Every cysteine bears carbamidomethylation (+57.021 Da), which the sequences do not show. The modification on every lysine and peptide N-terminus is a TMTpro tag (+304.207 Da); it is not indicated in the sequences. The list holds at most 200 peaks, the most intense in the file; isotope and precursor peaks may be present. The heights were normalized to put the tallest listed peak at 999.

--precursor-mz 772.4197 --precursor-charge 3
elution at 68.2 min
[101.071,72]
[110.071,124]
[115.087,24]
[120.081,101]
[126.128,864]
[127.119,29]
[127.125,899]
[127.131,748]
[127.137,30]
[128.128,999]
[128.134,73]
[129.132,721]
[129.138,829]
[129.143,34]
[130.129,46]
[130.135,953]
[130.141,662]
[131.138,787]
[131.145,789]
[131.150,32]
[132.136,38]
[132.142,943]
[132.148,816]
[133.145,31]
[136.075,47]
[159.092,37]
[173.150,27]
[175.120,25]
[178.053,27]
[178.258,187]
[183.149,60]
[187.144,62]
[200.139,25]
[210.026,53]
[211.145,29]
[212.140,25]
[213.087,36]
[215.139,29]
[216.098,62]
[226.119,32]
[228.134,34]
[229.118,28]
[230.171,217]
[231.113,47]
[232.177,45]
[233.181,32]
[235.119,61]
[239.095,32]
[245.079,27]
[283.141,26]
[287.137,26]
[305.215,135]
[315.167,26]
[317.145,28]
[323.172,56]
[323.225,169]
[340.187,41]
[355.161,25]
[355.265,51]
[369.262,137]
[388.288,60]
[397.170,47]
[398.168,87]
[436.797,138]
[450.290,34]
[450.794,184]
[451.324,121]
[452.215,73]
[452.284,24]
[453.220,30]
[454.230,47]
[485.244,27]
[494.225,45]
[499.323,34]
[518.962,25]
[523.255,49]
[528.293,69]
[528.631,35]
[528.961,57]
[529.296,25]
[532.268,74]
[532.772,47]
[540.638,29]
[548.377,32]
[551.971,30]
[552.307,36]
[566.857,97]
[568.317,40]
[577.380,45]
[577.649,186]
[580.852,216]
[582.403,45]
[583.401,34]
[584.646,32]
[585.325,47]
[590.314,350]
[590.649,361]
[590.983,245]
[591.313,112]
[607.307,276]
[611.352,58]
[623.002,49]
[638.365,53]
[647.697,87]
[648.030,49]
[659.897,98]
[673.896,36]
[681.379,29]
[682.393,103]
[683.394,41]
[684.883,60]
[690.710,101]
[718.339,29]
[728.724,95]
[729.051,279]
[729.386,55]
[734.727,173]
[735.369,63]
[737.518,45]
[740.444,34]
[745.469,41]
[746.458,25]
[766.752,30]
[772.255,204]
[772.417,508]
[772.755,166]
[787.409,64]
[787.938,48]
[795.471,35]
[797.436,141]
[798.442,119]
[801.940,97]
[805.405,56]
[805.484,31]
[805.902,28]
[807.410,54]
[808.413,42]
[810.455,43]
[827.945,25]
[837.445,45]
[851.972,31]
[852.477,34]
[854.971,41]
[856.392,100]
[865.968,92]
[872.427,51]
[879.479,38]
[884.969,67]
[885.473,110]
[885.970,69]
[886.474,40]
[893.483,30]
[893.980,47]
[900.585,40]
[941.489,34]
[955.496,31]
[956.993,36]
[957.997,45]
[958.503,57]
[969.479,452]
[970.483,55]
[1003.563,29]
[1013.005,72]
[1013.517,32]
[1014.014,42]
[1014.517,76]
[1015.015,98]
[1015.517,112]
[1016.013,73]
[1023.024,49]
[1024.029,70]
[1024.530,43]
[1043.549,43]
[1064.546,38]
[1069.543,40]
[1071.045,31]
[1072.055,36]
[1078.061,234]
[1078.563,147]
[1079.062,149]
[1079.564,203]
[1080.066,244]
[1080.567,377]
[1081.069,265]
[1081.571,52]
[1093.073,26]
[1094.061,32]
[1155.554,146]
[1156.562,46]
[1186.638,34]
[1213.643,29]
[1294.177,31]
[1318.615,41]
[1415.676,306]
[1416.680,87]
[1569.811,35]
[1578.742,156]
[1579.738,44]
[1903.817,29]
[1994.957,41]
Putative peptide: KYPYWPHQPIENL plus a sodium ion in place of a proton (+21.982 Da), site not determined
Posterior probability: 0.90
From protein: ATP synthase peripheral stalk subunit d, mitochondrial (Atp5pd, Q9DCX2); Location: 149-161
Explained peaks: 101.071 imm Q | 110.071 imm H | 126.128 tag reporter | 127.119 tag reporter | 127.125 tag reporter | 127.131 tag reporter | 127.137 tag reporter | 128.128 tag reporter | 128.134 tag reporter | 129.132 tag reporter | 129.138 tag reporter | 129.143 tag reporter | 130.129 tag reporter | 130.135 tag reporter | 130.141 tag reporter | 131.138 tag reporter | 131.145 tag reporter | 131.150 tag reporter | 132.136 tag reporter | 132.142 tag reporter | 132.148 tag reporter | 133.145 tag reporter | 136.075 imm Y | 159.092 imm W | 228.134 y2-18 | 229.118 y2-17 | 305.215 tag ion | 369.262 b1^2+ | 397.170 y3 | 450.794 b2^2+ | 485.244 y8^2+ | 499.323 b3^2+ | 580.852 b4^2+ | 607.307 y5 | 673.896 b5^2+ | 718.339 y6-17 | 735.369 y6 | 737.518 b1 | 766.752 parent-17^3+ | 772.417 parent^3+ | 772.755 parent^3+ isotope | 854.971 b8^2+ | 872.427 y7 | 900.585 b2 | 969.479 y8 | 970.483 y8 isotope | 1155.554 y9 | 1156.562 y9 isotope | 1318.615 y10 | 1415.676 y11 | 1416.680 y11 isotope | 1578.742 y12 | 1579.738 y12 isotope

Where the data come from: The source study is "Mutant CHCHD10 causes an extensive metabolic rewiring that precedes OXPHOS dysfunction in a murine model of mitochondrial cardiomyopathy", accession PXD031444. Organism of origin: Mus musculus. Sample details: material: heart. Digestion: trypsin. Fragment spectra were generated by HCD and measured on Orbitrap Fusion Lumos.